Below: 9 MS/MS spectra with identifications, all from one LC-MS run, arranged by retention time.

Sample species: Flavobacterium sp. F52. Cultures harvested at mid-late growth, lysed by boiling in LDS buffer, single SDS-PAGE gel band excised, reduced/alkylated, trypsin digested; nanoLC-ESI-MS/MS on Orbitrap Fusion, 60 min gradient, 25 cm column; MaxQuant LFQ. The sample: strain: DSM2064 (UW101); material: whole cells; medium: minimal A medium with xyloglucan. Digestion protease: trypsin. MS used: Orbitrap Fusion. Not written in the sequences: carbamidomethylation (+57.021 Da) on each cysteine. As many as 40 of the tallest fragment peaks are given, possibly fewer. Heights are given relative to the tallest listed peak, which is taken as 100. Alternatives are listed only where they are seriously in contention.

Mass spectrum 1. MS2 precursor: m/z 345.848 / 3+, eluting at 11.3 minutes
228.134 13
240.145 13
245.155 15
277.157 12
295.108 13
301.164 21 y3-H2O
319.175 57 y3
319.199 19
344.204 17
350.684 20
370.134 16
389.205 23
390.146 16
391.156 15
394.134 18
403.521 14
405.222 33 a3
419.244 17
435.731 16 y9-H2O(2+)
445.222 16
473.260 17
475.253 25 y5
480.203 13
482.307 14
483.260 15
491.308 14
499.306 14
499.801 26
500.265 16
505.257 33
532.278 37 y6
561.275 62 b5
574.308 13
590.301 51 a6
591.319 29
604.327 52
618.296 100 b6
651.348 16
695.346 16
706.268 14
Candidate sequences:
#1 FREAGGVGSR, probability 90%
Molecular formula: C43H70N16O14
Theoretical neutral mass: 1034.5257 Da
Bond coverage: 4 of 9
Neutral mass: 1034.522 Da
Order not shown by the fragments: F1-A4, G8-R10

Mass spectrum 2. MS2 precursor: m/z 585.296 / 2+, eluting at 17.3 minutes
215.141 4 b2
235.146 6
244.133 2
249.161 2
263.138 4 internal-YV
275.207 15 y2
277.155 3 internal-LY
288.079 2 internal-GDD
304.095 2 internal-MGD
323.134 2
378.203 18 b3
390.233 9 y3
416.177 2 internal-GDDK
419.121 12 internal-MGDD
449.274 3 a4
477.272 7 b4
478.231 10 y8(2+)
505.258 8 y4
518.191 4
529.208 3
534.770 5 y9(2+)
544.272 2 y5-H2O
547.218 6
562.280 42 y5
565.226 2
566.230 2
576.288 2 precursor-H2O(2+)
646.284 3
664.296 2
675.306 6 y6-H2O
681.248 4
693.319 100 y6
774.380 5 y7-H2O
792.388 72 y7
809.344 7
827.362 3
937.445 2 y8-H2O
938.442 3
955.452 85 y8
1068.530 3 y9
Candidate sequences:
#1 TLYVMGDDKK, probability 99%
Molecular formula: C51H84N12O17S
Theoretical neutral mass: 1168.5798 Da
Bond coverage: 8 of 9
Neutral mass: 1168.577 Da
Order not shown by the fragments: none

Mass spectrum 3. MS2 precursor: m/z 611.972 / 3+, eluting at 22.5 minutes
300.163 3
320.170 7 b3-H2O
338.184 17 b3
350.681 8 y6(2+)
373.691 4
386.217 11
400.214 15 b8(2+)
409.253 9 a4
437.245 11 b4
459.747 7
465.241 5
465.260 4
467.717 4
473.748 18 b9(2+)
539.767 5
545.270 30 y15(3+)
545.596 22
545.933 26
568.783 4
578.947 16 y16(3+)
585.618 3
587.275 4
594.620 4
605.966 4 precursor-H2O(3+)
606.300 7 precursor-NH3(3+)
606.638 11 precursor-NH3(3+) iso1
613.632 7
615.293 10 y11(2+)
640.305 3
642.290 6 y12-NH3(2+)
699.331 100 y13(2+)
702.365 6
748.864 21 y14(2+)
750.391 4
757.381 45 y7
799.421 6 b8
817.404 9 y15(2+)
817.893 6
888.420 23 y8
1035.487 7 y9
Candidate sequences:
#1 VTHVPAGHFMGPEGIER, probability 99%
Molecular formula: C81H124N24O23S
Theoretical neutral mass: 1832.8992 Da
Bond coverage: 9 of 16
Neutral mass: 1832.894 Da
Order not shown by the fragments: P5-A6, G7-H8, P12-R17

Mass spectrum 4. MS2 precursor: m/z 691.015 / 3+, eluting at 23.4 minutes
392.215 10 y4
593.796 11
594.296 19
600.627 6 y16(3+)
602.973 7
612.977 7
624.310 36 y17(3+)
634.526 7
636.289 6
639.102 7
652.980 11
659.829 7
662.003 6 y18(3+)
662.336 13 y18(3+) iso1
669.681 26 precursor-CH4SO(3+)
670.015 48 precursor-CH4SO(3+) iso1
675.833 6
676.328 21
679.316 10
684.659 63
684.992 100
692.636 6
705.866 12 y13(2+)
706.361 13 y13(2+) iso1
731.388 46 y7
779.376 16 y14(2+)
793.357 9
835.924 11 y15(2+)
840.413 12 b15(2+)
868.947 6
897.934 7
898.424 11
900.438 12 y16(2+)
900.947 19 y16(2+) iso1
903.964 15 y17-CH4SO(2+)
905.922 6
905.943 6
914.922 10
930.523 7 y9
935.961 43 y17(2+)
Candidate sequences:
#1 SLAELM[+15.9949]HEDVAKPEITGSK, probability 90%
Molecular formula: C88H147N23O32S
Theoretical neutral mass: 2070.0303 Da
Bond coverage: 9 of 18
Neutral mass: 2070.023 Da
Order not shown by the fragments: H7-V10, A11-K12, P13-I15, T16-K19

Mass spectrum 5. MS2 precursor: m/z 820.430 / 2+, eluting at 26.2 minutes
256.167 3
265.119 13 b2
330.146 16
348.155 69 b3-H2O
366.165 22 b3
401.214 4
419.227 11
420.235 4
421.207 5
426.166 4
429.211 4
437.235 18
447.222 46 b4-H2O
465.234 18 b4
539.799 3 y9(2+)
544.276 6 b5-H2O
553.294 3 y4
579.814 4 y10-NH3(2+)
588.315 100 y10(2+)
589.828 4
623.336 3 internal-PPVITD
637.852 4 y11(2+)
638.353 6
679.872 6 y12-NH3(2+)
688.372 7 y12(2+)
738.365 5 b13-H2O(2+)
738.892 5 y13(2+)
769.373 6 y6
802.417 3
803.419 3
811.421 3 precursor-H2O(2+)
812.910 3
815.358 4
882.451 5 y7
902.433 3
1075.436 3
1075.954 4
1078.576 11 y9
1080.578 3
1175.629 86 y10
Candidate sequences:
#1 YTTVPPVITDDYKK, probability 99%
Molecular formula: C76H118N16O24
Theoretical neutral mass: 1638.8505 Da
Bond coverage: 8 of 13
Neutral mass: 1638.845 Da
Order not shown by the fragments: P6-V7, T9-D10, D11-K14

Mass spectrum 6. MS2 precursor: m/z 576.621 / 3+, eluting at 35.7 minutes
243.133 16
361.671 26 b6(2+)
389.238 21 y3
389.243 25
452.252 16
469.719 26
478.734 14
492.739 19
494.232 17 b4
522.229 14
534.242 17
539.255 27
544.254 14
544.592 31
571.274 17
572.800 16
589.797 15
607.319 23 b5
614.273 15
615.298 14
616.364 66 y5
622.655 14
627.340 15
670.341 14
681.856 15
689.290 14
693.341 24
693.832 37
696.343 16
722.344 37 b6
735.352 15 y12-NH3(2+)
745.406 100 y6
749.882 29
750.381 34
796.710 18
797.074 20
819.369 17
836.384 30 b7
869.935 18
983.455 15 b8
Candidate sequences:
#1 LQHDLDNFENILEK, probability 99%
Molecular formula: C76H118N20O26
Theoretical neutral mass: 1726.8526 Da
Bond coverage: 7 of 13
Neutral mass: 1726.841 Da
Order not shown by the fragments: L1-D4, N10-I11, L12-K14

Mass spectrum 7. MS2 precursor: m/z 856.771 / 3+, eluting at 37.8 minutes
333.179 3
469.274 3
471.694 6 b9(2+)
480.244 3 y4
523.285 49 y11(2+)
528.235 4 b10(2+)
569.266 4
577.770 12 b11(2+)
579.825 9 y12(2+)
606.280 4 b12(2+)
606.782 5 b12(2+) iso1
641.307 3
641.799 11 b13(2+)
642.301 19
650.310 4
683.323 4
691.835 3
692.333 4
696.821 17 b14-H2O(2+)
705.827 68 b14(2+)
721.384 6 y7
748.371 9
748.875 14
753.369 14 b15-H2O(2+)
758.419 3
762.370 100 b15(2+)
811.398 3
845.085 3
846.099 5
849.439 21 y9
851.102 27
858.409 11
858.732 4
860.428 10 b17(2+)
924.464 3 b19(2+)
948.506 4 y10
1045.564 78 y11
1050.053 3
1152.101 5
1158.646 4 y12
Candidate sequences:
#1 EHGFYGGHGIVGAQIPVGAGIAFADK, probability 90%
Molecular formula: C118H174N32O33
Theoretical neutral mass: 2567.2921 Da
Bond coverage: 11 of 25
Neutral mass: 2567.291 Da
Order not shown by the fragments: E1-G9, G18-A19, G20-A22, F23-K26

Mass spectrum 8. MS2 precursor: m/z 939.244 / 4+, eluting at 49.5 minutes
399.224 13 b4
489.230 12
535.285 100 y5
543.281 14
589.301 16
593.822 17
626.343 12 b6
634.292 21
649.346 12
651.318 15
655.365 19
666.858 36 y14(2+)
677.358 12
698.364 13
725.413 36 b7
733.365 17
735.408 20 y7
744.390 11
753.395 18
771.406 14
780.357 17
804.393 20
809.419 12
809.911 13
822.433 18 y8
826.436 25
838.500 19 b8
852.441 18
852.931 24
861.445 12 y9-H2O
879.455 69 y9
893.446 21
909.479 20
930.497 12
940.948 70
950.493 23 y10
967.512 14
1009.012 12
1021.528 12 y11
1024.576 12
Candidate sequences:
#1 IIDGLNVIANYAFTESIVTSSNVPTIAAGSTVPGYAK, probability 90%
Molecular formula: C169H269N41O55
Theoretical neutral mass: 3752.9513 Da
Bond coverage: 11 of 36
Neutral mass: 3752.947 Da
Order not shown by the fragments: I1-G4, L5-N6, A9-V23, P24-I26, T31-V32, P33-K37

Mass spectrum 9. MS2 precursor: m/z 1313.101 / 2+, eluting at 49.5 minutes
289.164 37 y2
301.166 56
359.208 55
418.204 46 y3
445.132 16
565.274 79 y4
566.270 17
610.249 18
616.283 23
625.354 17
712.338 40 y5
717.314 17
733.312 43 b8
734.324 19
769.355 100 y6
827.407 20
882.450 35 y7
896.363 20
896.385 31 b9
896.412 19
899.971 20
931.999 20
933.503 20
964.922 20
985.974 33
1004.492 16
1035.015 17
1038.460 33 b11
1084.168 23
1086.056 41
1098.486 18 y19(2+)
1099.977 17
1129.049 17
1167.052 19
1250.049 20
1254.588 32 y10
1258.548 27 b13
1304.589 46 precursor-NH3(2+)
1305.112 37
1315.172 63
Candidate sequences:
#1 AGGIMSSEYAAGYIQDELGFFENR, probability 99%
Molecular formula: C116H169N29O39S
Theoretical neutral mass: 2624.1853 Da
Bond coverage: 12 of 23
Neutral mass: 2624.187 Da
Order not shown by the fragments: A1-M5, S6-E8, G12-Y13, Q15-E17, N23-R24